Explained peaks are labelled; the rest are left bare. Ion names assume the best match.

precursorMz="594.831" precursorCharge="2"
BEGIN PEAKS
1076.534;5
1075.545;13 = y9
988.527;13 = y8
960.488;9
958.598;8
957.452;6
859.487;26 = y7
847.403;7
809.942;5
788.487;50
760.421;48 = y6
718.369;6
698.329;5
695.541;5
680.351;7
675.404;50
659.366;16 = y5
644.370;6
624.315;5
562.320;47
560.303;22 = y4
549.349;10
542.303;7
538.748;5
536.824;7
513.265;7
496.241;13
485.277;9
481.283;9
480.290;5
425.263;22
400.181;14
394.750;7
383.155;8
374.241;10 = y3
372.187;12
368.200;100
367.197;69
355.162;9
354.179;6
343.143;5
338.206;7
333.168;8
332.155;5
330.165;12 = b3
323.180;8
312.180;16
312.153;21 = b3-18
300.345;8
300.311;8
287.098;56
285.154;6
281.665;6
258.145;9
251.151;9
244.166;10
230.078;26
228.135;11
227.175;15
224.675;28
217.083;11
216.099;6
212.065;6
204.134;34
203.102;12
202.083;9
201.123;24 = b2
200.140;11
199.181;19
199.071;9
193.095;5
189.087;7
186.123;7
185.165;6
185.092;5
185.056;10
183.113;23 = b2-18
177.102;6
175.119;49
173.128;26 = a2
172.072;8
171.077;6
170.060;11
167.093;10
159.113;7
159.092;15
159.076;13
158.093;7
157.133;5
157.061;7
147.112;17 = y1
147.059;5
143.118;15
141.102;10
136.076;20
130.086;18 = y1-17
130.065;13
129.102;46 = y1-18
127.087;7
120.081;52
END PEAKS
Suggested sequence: LSEVTVE[Carbamidomethyl]NLK (strong, 90%)
Calculated mass: 1187.6398 Da | Share of listed intensity explained: 22% | Bond coverage: 8 of 9 | Observed mass: 1187.647 Da

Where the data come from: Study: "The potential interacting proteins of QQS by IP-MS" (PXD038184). Derived from Arabidopsis thaliana. The study looks for proteins that interact with QQS during Arabidopsis pollen development. Anther proteins from wild type and from plants overexpressing tagged QQS (35S:QQS-Flag or 35S:QQS-GFP) at flower stages 12-15 were immunoprecipitated with anti-Flag or GFP-Trap beads and analysed by mass spectrometry. Sample details: material: anthers; time: flower stage 12-15; extract: immunoprecipitate. Digest: trypsin. MS instrument: LTQ | fragmentation: HCD.